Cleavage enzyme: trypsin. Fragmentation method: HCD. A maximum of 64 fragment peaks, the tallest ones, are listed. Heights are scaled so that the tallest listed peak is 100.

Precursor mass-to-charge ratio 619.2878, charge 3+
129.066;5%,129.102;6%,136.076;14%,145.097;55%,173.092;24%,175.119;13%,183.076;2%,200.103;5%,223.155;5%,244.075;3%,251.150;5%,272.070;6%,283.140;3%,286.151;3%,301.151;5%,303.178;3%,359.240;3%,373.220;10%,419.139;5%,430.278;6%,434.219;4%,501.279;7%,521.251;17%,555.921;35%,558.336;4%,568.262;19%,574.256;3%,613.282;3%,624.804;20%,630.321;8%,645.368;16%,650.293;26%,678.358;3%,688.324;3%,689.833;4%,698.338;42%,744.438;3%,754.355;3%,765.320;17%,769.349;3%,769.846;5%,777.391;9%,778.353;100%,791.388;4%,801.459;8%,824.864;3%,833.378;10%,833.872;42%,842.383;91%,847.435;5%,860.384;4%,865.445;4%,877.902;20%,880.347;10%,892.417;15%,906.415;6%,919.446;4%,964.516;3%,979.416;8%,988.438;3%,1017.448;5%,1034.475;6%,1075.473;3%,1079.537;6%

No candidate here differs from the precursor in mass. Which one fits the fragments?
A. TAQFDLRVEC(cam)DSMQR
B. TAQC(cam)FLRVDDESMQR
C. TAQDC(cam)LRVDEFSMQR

Answer: B (TAQC(cam)FLRVDDESMQR).

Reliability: 0.99
Annotation:
mz,ion
145.097,a2
173.092,b2
175.119,y1
200.103,internal AQ
283.140,b3-18
286.151,y2-17
301.151,b3
303.178,y2
434.219,y3
521.251,y4
568.262,y9^2+
613.282,precursor-18^3+
624.804,y10^2+
650.293,y5
698.338,y11^2+
765.320,y6
769.349,y12-18^2+
769.846,y12-17^2+
778.353,y12^2+
833.378,y13-18^2+
833.872,y13-17^2+
842.383,y13^2+
877.902,y14^2+
880.347,y7
979.416,y8